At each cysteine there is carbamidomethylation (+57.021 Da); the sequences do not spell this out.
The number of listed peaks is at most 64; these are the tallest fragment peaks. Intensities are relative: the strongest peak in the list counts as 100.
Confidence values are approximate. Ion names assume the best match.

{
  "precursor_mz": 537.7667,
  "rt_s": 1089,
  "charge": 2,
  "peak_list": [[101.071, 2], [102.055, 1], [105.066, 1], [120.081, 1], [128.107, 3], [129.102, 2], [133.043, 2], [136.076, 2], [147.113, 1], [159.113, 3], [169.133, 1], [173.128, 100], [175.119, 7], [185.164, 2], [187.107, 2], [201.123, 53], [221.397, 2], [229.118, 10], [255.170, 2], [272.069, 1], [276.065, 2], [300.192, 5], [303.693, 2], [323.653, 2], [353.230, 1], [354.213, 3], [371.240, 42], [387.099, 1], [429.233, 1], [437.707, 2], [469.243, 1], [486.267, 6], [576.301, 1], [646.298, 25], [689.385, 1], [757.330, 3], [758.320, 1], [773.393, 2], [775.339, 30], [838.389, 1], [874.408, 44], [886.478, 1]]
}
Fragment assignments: 175.12: y1 +R | 371.24: y3 +PV | 486.27: y4 +D | 646.30: y5 +C | 323.65: y5++ | 775.34: y6 +E | 874.41: y7 +V | 437.71: y7++ | 201.12: b2 +SI | 300.19: b3 +V | 429.23: b4 +E | 353.23: y3-H2O | 354.21: y3-NH3 | 469.24: y4-NH3 | 757.33: y6-H2O | 758.32: y6-NH3 | 173.13: a2 | 229.12: internal-VE | 276.07: internal-CD | 102.06: imm E | 133.04: imm C(cam)
Top candidate: SIVECDPVR
Est. probability: 0.99
Runners-up: none in contention
PTMs: only the fixed ones; Monoisotopic mass: 1073.5175 Da; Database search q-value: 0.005; Protein's organism: Homo sapiens; Observed mass: 1073.519 Da; Stretches of unproven order: S1-I2, P7-V8

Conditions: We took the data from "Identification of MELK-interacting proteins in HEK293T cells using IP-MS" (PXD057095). The sample was sourced from Homo sapiens. Recorded for this sample: strain: HEK293T; material: cell lysate; extract: anti-FLAG immunoprecipitate, 3×FLAG peptide eluate; time: 48 h after transfection. Enzyme: trypsin. The fragmentation method was HCD, and the measurements were made on Q Exactive HF.